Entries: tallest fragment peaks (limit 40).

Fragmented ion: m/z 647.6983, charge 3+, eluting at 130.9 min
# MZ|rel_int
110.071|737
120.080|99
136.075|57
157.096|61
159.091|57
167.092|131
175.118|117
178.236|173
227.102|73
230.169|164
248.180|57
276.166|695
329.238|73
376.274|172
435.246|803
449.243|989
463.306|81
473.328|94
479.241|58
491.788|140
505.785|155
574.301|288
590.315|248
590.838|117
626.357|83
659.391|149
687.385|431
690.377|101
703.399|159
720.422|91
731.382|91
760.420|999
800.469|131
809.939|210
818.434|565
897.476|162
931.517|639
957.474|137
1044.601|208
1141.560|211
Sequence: [+229.1629]-VTC[+57.0215]IGHIIGAVVTDTR
Estimated confidence: very high
Alternative assignments: -
Chemical formula: C81[13C]4H146N23[15N]O25S; Error: +0.7 ppm; Cleavages seen: 11 of 15; Source protein: Xanthine dehydrogenase/oxidase (XDH, Q9MYW6); Protein's organism: Felis catus
Interpreted peaks:
110.071: imm H
175.118: y1
230.169: whole tag
276.166: y2
329.238: b1
449.243: b6^2
505.785: b7^2
590.315: b3
590.838: b9^2
626.357: b10^2
690.377: y6
703.399: b4
760.420: b5
818.434: y8
897.476: b6
931.517: y9
1044.601: y10

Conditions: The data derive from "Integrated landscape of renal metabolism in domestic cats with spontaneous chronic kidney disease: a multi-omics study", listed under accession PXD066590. Derived from Felis catus. Recorded for this sample: material: kidney cortex. Digested with trypsin. MS used: Orbitrap Fusion Lumos.